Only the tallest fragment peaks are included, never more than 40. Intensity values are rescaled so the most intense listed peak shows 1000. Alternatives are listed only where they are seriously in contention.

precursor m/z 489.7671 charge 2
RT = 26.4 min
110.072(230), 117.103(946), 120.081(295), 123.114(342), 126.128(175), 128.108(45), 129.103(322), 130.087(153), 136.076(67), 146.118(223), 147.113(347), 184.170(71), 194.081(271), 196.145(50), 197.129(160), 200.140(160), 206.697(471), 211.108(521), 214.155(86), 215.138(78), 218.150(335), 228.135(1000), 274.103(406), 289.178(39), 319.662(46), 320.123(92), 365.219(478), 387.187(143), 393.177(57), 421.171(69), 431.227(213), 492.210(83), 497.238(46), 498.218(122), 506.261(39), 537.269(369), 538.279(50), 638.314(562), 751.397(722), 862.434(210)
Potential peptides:
1) VQLTGDFAK (confidence 0.99)
Formula: C44H71N11O14
Calculated mass: 977.5182 Da
Precursor mass error: +1.5 ppm
Intensity explained: 66%
Bond coverage: 6 of 8
Protein: ABC transporter substrate-binding protein (PFDSM3638_00520, A0A5C0XMH1)
Species: Pyrococcus furiosus
Observed mass: 977.520 Da
Order taken from the database: V1-Q2, G5-D6
Explained peaks:
120.08: imm(F)
129.10: y1-H2O
130.09: y1-NH3
147.11: y1
197.13: int(LT-H2O)
200.14: a2
211.11: b2-NH3
215.14: int(LT)
218.15: y2
228.14: b2
274.10: int(TGD)
319.66: y6++
320.12: int(GDF)
365.22: y3
387.19: int(LTGD)
421.17: int(TGDF)
431.23: y8-H2O++
537.27: y5
638.31: y6
751.40: y7
862.43: y8-NH3

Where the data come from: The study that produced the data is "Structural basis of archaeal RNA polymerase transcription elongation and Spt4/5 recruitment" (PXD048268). Sample organism: Pyrococcus furiosus. His-tag pulldown on MagneHis beads from lysed cells, acetone precipitation, SDS-PAGE with 23 gel slices, in-gel trypsin digestion, C18 nanoLC, Q Exactive HF DDA Top30; Mascot-merged results per lane. The sample: strain: HisOnly; material: His-tag affinity eluate from cell lysate; genotype: plasmid expressing 6xHis-tag only; treatment: pulldown bait: His-tag only (control); time: 12 hours growth; medium: half-strength SME with yeast extract, peptone, pyruvate; setting: 95 °C, anaerobic. The protease here was trypsin. Spectra were acquired on Q Exactive HF.